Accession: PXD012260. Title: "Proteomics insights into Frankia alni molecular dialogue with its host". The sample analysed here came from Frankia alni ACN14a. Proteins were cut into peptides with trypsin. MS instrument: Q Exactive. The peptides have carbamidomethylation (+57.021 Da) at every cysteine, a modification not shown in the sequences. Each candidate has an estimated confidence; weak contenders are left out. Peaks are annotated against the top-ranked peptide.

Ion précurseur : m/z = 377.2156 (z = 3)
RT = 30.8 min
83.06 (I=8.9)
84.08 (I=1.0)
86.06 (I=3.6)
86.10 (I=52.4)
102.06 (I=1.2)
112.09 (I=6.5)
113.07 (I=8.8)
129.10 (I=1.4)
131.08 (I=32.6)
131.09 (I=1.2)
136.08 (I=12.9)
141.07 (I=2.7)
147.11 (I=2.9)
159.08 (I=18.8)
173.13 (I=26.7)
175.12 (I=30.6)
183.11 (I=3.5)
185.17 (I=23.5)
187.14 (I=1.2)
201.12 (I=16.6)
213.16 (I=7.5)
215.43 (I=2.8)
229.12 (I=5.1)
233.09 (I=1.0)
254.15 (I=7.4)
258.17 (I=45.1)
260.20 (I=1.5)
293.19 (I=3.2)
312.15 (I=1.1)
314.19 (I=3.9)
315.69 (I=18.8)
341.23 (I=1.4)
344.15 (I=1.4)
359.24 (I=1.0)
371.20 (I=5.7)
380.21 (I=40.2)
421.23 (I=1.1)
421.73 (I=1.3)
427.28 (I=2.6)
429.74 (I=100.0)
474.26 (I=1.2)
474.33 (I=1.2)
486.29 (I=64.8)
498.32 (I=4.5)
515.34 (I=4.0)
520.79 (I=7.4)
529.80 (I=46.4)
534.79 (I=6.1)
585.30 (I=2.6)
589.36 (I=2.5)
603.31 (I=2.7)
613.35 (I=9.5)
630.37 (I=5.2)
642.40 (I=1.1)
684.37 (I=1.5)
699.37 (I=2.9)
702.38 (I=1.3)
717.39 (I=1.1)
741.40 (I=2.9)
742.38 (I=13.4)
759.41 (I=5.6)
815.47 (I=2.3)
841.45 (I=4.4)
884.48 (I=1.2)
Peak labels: 175.12: y1 +R, 515.34: y4 +AIR, 258.17: y4(2+), 630.37: y5 +D, 315.69: y5(2+), 759.41: y6 +E, 380.21: y6(2+), 429.74: y7(2+) +V, 486.29: y8(2+) +L, 529.80: y9(2+) +S, 159.08: b2 +AS, 314.19: y2-17, 427.28: y3-17, 498.32: y4-17, 613.35: y5-17, 741.40: y6-18, 742.38: y6-17, 371.20: y6-18(2+), 841.45: y7-17, 421.23: y7-17(2+), 520.79: y9-18(2+), 141.07: b2-18, 254.15: b3-18, 131.08: a2, 173.13: int(SL-28), 183.11: int(SL-18), 185.17: int(LV-28), 201.12: int(SL), 213.16: int(LV), 229.12: int(VE), 341.23: int(AIR), 344.15: int(VED), 86.10: imm L/I, 102.06: imm E, 112.09: imm R-17
Peptide candidates:
- ASLVEDAIRR (99%)
Mods: none
Elemental formula: C47H84N16O16
Monoisotopic mass: 1128.6251 Da
Share of listed intensity explained: 88%
Bonds covered: 7 of 9
Protein's organism: Frankia alni
Precursor neutral mass: 1128.625 Da
Order taken from the database: A7-R9